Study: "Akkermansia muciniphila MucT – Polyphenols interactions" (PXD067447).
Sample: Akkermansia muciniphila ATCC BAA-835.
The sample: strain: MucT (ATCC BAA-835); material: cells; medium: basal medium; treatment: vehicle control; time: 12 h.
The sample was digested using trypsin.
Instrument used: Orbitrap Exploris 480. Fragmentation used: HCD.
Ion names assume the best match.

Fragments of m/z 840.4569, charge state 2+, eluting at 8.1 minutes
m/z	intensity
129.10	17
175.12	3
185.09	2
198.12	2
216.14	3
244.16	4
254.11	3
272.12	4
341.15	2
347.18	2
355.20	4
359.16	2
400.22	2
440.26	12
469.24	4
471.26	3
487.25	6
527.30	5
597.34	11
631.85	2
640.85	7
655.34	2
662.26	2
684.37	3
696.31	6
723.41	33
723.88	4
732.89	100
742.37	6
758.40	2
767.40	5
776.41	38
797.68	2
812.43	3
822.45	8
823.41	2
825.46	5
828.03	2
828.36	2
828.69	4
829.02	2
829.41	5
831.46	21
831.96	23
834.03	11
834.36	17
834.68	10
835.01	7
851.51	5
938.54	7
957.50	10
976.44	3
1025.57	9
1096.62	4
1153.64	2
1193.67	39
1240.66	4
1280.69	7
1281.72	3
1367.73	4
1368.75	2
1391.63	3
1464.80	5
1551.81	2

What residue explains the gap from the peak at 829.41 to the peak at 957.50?
Spacing 128.09 -> lysine (K), residue mass 128.09.

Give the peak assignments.
175.12 y1
440.26 y4
527.30 y5
723.41 y7
851.51 y8
938.54 y9
1025.57 y10
1096.62 y11
1193.67 y12
597.34 y12++
1280.69 y13
640.85 y13++
1367.73 y14
684.37 y14++
1464.80 y15
732.89 y15++
1551.81 y16
776.41 y16++
216.14 b2
400.22 b4
487.25 b5
655.34 b7
742.37 b8
829.41 b9
957.50 b10
1153.64 b12
1240.66 b13
631.85 y13-H2O++
723.88 y15-H2O++
767.40 y16-H2O++
198.12 b2-H2O
469.24 b5-H2O
831.46 parent-H2O++
831.96 parent-NH3++
185.09 internal-SP
254.11 internal-SPS-H2O
272.12 internal-SPS
359.16 internal-SPSS
471.26 internal-PASSK

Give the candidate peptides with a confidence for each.
* KSPSSPASSKPVSPPAR | 99%